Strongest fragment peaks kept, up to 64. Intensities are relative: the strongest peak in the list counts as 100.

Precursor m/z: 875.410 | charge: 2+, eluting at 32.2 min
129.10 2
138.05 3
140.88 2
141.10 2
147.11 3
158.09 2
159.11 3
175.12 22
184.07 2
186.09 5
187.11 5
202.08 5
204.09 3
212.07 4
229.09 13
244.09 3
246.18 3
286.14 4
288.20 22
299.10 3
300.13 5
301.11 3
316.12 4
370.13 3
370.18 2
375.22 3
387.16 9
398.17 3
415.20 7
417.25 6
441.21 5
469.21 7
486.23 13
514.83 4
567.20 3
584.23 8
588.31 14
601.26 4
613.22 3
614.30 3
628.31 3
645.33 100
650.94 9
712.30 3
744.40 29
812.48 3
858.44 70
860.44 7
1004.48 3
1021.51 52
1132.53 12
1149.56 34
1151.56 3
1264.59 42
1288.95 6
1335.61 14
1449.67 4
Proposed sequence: VSNNADQYNVGGNEIR (confidence 99%)
Calculated mass: 1748.8078 Da | Matched intensity: 86% | Bond coverage: 13 of 15 | Order not fixed by the main ion series: V1-S2, G12-N13
Marked peaks:
* 158.09 = y1-17
* 159.11 = a2
* 175.12 = y1
* 184.07 = internal SN-18
* 186.09 = internal NA
* 187.11 = b2
* 202.08 = internal SN
* 229.09 = internal NN
* 244.09 = internal DQ
* 288.20 = y2
* 300.13 = internal NNA
* 301.11 = internal NAD
* 316.12 = internal SNN
* 387.16 = internal SNNA
* 398.17 = b4-17
* 415.20 = b4
* 417.25 = y3
* 469.21 = b5-17
* 486.23 = b5
* 584.23 = b6-17
* 588.31 = y5
* 601.26 = b6
* 628.31 = y6-17
* 645.33 = y6
* 712.30 = b7-17
* 744.40 = y7
* 858.44 = y8
* 1004.48 = y9-17
* 1021.51 = y9
* 1132.53 = y10-17
* 1149.56 = y10
* 1264.59 = y11
* 1335.61 = y12
* 1449.67 = y13

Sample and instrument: Digestion enzyme: trypsin. Tandem mass spectra were obtained on Q Exactive HF by means of HCD fragmentation.